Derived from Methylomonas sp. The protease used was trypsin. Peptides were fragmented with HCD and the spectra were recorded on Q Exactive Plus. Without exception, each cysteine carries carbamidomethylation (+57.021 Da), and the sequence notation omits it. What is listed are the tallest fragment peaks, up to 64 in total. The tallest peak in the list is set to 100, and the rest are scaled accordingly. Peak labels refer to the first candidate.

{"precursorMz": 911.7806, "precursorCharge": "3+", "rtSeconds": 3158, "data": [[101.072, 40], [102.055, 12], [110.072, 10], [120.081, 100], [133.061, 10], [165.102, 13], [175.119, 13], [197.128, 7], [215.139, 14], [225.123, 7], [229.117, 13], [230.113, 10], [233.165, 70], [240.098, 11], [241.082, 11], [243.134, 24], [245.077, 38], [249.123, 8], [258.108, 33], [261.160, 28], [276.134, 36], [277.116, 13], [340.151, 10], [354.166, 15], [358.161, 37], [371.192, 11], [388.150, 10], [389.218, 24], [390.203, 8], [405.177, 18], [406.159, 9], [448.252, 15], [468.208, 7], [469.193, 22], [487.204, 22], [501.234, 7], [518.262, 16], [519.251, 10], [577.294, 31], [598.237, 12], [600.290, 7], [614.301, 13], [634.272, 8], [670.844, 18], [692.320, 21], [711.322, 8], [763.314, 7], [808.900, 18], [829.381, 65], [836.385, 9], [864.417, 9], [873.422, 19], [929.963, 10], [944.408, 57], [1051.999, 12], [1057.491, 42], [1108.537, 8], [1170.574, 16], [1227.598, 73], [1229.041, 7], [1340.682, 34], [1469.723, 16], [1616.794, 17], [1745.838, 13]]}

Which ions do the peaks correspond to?
y1 +R (175.119) | y4 +TTA (448.252) | y5 +E (577.294) | y6 +D (692.320) | y7 +H (829.381) | y8 +D (944.408) | y9 +I (1057.491) | y10 +L (1170.574) | y11 +G (1227.598) | y11++ (614.301) | y12 +L (1340.682) | y12++ (670.844) | y13 +E (1469.723) | y14 +F (1616.794) | y14++ (808.900) | y15 +E (1745.838) | y15++ (873.422) | y16++ +I (929.963) | y18++ +DE (1051.999) | y19++ +L (1108.537) | b2 +IF (261.160) | b3 +Q (389.218) | b4 +E (518.262) | y3-H2O++ (165.102) | y15-H2O++ (864.417) | b4-NH3 (501.234) | a2 (233.165) | internal EL-CO (215.139) | internal EL-H2O (225.123) | internal LD (229.117) | internal QE-CO (230.113) | internal QE-H2O (240.098) | internal EL (243.134) | internal DE (245.077) | internal QE (258.108) | internal FQ (276.134) | internal ELD-H2O (340.151) | internal ELD (358.161) | internal QEL (371.192) | internal EFE-H2O (388.150) | internal IEF (390.203) | internal FQE (405.177) | internal EFE (406.159) | internal ELDE (487.204) | imm. Q (101.072) | imm. E (102.055) | imm. H (110.072) | imm. F (120.081)

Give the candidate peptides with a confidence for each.
IFQELDEIEFELGLIDHDETTAR
Confidence: almost certain, 99%

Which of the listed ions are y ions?
y1, y4, y5, y6, y7, y8, y9, y10, y11, y12, y13, y14, y15, y16, y18 and y19.

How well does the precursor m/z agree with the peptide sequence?
Computed m/z 911.7800, giving +0.7 ppm error.

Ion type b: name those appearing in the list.
b2, b3 and b4.

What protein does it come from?
Uncharacterized protein (A1507_09135, A0A177NMB2, Methylomonas koyamae), residues 30 to 52; the same sequence is also encoded elsewhere (other genes: 1).